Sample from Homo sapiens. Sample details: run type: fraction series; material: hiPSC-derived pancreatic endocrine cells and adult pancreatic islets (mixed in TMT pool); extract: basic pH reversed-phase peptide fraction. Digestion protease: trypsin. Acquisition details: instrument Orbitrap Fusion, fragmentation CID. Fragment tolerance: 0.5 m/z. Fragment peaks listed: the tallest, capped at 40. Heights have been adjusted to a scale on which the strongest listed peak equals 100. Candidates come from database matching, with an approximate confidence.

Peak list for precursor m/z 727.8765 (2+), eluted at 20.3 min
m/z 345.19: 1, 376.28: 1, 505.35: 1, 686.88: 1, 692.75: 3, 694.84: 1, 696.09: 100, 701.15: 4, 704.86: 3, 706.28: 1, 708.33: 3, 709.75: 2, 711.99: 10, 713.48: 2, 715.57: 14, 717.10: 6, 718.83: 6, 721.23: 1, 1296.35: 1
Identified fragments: 376.28: y1 +K[TMT6plex], 505.35: y2 +E, 345.19: b1 +[TMT6plex]-D, 718.83: prec-H2O²⁺
First choice: [TMT6plex]-DLM[Oxidation]ESEEK[TMT6plex] (prob. 0.90)
Mods: a TMT 6/10/11-plex tag on the N-terminus, oxidation on M3 and a TMT 6/10/11-plex tag on K8; Calculated monoisotopic mass: 1453.7376 Da; Precursor error: +0.6 ppm; Explained intensity: 6%; Bonds covered: 3 of 7; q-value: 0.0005